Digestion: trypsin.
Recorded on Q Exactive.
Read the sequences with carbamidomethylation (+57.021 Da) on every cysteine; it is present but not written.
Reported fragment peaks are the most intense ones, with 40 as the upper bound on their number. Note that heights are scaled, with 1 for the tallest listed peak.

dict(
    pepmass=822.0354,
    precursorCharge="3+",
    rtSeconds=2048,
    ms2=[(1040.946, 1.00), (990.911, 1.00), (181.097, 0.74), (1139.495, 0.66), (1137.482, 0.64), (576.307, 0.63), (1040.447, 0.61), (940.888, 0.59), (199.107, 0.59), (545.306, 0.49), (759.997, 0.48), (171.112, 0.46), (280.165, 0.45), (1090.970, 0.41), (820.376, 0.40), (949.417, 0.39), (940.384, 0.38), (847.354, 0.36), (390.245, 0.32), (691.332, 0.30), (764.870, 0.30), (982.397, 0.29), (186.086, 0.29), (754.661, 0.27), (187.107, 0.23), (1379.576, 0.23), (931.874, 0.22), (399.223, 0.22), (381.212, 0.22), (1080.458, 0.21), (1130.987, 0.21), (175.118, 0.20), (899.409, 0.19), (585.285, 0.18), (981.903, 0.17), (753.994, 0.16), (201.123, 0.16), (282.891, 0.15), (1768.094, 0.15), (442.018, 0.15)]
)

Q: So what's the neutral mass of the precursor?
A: By the relation M = (m/z − 1.00728) × 3, M is 2463.084 Da.

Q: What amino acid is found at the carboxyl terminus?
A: Lysine, i.e. K.

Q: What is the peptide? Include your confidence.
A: SVPTVTGEGQENQGMEEDGESRK
P(correct): 0.99
Runners-up: nothing close

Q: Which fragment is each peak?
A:
- 171.112: int. PT-CO
- 181.097: int. PT-H2O
- 186.086: int. GQ
- 187.107: b2
- 199.107: int. PT
- 201.123: int. TV
- 390.245: y3
- 399.223: int. PTVT
- 576.307: y5
- 585.285: int. PTVTGE
- 691.332: y6
- 759.997: y21^3+
- 820.376: y7
- 847.354: y15^2+
- 931.874: y17-NH3^2+
- 940.384: y17^2+
- 940.888: y17^2+ 13C
- 949.417: y8
- 981.903: y18-H2O^2+
- 982.397: y18-NH3^2+
- 990.911: y18^2+
- 1040.447: y19^2+
- 1040.946: y19^2+ 13C
- 1080.458: y9
- 1090.970: y20^2+
- 1130.987: y21-NH3^2+
- 1137.482: y10
- 1139.495: y21^2+
- 1379.576: y12